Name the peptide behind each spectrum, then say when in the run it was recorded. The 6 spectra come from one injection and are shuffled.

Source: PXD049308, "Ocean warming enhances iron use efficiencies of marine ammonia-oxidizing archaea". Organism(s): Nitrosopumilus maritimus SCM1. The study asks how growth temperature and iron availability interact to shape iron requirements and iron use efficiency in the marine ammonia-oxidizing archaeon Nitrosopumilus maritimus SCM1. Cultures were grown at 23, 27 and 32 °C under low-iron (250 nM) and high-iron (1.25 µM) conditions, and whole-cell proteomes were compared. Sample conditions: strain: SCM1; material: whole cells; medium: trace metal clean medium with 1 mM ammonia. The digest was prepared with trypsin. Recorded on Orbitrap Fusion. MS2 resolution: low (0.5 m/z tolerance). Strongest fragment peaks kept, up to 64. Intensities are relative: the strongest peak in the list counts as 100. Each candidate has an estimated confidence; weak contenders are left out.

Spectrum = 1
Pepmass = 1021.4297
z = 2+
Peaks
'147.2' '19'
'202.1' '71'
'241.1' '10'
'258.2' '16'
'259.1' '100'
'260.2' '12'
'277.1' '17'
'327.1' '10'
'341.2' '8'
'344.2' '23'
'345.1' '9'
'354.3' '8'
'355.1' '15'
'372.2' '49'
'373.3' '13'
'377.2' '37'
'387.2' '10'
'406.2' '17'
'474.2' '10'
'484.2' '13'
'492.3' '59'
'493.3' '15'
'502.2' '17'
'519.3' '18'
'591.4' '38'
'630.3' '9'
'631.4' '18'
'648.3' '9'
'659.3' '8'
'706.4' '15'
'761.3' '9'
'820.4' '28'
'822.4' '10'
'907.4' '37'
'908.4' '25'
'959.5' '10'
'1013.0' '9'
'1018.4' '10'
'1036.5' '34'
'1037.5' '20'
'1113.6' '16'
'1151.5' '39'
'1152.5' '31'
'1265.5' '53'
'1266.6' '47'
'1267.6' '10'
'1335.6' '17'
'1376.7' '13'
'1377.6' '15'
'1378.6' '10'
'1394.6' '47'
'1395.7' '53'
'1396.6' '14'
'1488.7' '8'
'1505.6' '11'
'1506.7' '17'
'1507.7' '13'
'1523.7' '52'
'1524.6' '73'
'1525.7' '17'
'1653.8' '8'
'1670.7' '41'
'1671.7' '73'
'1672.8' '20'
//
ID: NSGLFEENDESNDVDTEK
Match probability: 99%
Assignments: 147.2 y1 | 202.1 b2 | 241.1 b3-H2O | 258.2 y2-H2O | 259.1 b3 | 344.2 a4 | 354.3 b4-H2O | 355.1 b4-NH3 | 372.2 b4 | 373.3 b4 M+1 | 377.2 y3 | 492.3 y4 | 493.3 y4 M+1 | 502.2 b5-NH3 | 519.3 b5 | 591.4 y5 | 630.3 b6-H2O | 631.4 b6-NH3 | 648.3 b6 | 706.4 y6 | 820.4 y7 | 907.4 y8 | 908.4 y8 M+1 | 1018.4 y9-H2O | 1036.5 y9 | 1037.5 y9 M+1 | 1151.5 y10 | 1152.5 y10 M+1 | 1265.5 y11 | 1266.6 y11 M+1 | 1376.7 y12-H2O | 1377.6 y12-NH3 | 1378.6 y12-NH3 M+1 | 1394.6 y12 | 1505.6 y13-H2O | 1506.7 y13-NH3 | 1507.7 y13-NH3 M+1 | 1523.7 y13 | 1653.8 y14-NH3 | 1670.7 y14
Retention time: 17.7 min

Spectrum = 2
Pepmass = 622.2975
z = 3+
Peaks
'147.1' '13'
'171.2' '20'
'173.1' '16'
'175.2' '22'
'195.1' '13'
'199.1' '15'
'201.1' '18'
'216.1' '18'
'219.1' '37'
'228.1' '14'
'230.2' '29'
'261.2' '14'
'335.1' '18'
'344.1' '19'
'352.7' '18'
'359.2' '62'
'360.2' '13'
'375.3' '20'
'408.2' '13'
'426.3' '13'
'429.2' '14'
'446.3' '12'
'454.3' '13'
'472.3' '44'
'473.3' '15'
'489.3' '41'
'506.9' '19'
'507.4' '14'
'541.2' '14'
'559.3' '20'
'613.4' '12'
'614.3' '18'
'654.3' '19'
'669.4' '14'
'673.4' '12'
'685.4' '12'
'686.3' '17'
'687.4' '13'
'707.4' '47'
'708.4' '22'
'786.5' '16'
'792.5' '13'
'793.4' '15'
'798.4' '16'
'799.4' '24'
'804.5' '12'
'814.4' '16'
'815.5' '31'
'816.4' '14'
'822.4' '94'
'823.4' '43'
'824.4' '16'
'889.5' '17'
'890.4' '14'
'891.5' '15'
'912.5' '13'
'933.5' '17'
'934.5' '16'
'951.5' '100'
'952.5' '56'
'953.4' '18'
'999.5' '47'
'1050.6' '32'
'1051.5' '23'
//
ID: TQEISQQVEDSMNSIR
Match probability: 99%
Assignments: 175.2 y1 | 230.2 b2 | 359.2 b3 | 360.2 b3 M+1 | 375.3 y3 | 472.3 b4 | 473.3 b4 M+1 | 489.3 y4 | 559.3 b5 | 614.3 b11-H2O^2 | 669.4 b6-H2O | 707.4 y6 | 708.4 y6 M+1 | 798.4 b7-NH3 | 804.5 y7-H2O | 815.5 b7 | 816.4 b7 M+1 | 822.4 y7 | 823.4 y7 M+1 | 933.5 y8-H2O | 951.5 y8 | 952.5 y8 M+1 | 1050.6 y9 | 1051.5 y9 M+1
Retention time: 28.5 min

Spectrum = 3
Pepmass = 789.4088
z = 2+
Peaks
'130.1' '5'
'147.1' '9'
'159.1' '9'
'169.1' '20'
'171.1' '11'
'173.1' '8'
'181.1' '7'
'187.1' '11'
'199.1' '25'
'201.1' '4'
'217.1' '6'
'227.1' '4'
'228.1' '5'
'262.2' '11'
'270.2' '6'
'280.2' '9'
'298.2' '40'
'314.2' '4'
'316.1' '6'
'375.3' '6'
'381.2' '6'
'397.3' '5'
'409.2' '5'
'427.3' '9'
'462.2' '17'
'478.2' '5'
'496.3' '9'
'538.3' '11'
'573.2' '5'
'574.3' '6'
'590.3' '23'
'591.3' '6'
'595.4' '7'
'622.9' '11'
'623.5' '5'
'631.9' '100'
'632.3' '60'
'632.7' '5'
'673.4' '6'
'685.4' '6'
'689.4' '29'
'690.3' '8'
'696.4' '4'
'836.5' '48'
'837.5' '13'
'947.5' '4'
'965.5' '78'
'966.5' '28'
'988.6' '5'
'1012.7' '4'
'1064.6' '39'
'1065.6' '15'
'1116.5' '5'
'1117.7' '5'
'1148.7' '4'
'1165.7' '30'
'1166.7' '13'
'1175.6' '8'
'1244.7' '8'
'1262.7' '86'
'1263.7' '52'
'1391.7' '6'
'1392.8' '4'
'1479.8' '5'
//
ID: VSEPTVEFVQSLDK
Match probability: 99%
Assignments: 130.1 y1-NH3 | 147.1 y1 | 159.1 a2 | 169.1 b2-H2O | 187.1 b2 | 262.2 y2 | 298.2 b3-H2O | 316.1 b3 | 375.3 y3 | 462.2 y4 | 496.3 b5-H2O | 573.2 y5-NH3 | 574.3 y10-H2O^2 | 590.3 y5 | 591.3 y5 M+1 | 595.4 b6-H2O | 622.9 y11-H2O^2 | 631.9 y11^2 | 689.4 y6 | 690.3 y6 M+1 | 696.4 y12^2 | 836.5 y7 | 837.5 y7 M+1 | 947.5 y8-H2O | 965.5 y8 | 966.5 y8 M+1 | 988.6 b9 | 1064.6 y9 | 1065.6 y9 M+1 | 1116.5 b10 | 1148.7 y10-NH3 | 1165.7 y10 | 1166.7 y10 M+1 | 1175.6 a11 | 1244.7 y11-H2O | 1262.7 y11 | 1263.7 y11 M+1 | 1391.7 y12 | 1392.8 y12 M+1
Retention time: 33.6 min

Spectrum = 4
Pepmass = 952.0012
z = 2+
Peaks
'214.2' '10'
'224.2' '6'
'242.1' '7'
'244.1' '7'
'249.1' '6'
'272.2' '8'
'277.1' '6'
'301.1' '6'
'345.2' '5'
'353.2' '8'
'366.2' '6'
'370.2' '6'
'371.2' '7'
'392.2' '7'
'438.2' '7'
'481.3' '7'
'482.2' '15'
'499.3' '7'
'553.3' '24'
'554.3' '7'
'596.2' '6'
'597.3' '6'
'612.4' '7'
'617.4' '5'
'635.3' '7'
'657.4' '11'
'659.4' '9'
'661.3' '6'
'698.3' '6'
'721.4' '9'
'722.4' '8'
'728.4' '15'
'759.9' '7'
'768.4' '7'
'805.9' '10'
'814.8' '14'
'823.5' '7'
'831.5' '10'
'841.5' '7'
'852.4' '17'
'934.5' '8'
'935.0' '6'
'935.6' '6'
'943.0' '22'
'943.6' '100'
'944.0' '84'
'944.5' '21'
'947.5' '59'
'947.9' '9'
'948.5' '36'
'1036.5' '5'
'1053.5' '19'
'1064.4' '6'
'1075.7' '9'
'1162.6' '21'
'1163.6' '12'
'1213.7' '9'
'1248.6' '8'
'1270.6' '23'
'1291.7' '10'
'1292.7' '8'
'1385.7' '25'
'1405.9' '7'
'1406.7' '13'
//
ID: QIQELESKPEPAPPSPR
Match probability: 99%
Assignments: 214.2 a2 | 224.2 b2-H2O | 242.1 b2 | 272.2 y2 | 353.2 b3-NH3 | 370.2 b3 | 438.2 y4-H2O | 481.3 b4-H2O | 482.2 b4-NH3 | 499.3 b4 | 553.3 y5 | 554.3 y5 M+1 | 612.4 b5 | 721.4 y7 | 831.5 y15^2 | 943.0 precursor-H2O^2 | 947.5 y9 | 1036.5 b9-NH3 | 1053.5 b9 | 1075.7 y10 | 1162.6 y11 | 1163.6 y11 M+1 | 1291.7 y12 | 1292.7 y12 M+1
Retention time: 11.5 min

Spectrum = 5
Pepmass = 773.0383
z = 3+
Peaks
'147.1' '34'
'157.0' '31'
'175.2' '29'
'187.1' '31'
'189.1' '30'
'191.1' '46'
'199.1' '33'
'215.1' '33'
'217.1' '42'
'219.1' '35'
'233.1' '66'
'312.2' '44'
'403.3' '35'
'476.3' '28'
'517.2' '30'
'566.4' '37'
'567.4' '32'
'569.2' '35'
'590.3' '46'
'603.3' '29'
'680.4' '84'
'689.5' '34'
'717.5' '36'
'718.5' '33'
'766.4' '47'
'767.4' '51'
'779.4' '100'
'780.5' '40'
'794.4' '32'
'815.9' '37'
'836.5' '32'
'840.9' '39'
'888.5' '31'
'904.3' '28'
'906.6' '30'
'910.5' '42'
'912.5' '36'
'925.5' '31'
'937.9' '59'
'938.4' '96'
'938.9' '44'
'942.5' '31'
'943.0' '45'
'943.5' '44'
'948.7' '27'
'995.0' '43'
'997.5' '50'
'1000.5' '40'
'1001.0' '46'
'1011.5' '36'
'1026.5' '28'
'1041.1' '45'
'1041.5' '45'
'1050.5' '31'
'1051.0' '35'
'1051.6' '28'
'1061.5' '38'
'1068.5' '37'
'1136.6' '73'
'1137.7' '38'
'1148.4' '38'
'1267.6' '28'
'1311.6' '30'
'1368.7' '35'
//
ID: ESLLDEVYTMGENFVEASKR
Match probability: 99%
Assignments: 175.2 y1 | 189.1 a2 | 217.1 b2 | 476.3 y8^2 | 569.2 y10^2 | 590.3 y5 | 689.5 y6 | 766.4 y13^2 | 767.4 precursor-H2O^3 | 815.9 y14^2 | 836.5 y7 | 938.4 y16^2 | 1050.5 b9 | 1051.0 y18^2 | 1136.6 y10 | 1137.7 y10 M+1 | 1267.6 y11 | 1368.7 y12
Retention time: 63.4 min

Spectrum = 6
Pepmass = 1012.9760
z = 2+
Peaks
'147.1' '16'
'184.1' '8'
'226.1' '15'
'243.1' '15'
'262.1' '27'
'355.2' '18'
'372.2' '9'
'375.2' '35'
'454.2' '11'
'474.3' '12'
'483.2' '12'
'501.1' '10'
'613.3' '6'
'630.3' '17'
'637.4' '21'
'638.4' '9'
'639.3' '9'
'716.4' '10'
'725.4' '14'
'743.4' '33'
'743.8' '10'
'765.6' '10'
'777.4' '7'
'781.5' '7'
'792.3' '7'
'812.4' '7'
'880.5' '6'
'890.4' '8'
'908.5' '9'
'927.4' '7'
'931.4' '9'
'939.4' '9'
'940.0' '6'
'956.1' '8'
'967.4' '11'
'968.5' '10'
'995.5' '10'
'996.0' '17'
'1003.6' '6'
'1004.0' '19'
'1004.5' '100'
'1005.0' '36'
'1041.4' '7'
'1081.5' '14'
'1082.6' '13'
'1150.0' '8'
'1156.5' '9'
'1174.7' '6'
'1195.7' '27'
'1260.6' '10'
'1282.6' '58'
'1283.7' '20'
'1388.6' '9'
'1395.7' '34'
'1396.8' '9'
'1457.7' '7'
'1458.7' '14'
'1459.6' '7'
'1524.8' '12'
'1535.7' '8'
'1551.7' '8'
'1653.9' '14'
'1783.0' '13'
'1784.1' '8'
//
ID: NKEEELSNNSDQYVLDK
Match probability: 99%
Assignments: 147.1 y1 | 226.1 b2-NH3 | 243.1 b2 | 262.1 y2 | 355.2 b3-NH3 | 372.2 b3 | 375.2 y3 | 474.3 y4 | 483.2 b4-H2O | 501.1 b4 | 613.3 b5-NH3 | 630.3 b5 | 637.4 y5 | 638.4 y5 M+1 | 725.4 b6-H2O | 743.4 b6 | 765.6 y6 | 812.4 b7-H2O | 880.5 y7 | 927.4 b8-NH3 | 940.0 b16^2 | 956.1 y16^2 | 967.4 y8 | 1004.0 precursor-H2O^2 | 1041.4 b9-NH3 | 1081.5 y9 | 1195.7 y10 | 1260.6 b11 | 1282.6 y11 | 1283.7 y11 M+1 | 1388.6 b12 | 1395.7 y12 | 1396.8 y12 M+1 | 1524.8 y13 | 1551.7 b13 | 1653.9 y14 | 1783.0 y15 | 1784.1 y15 M+1
Retention time: 15.2 min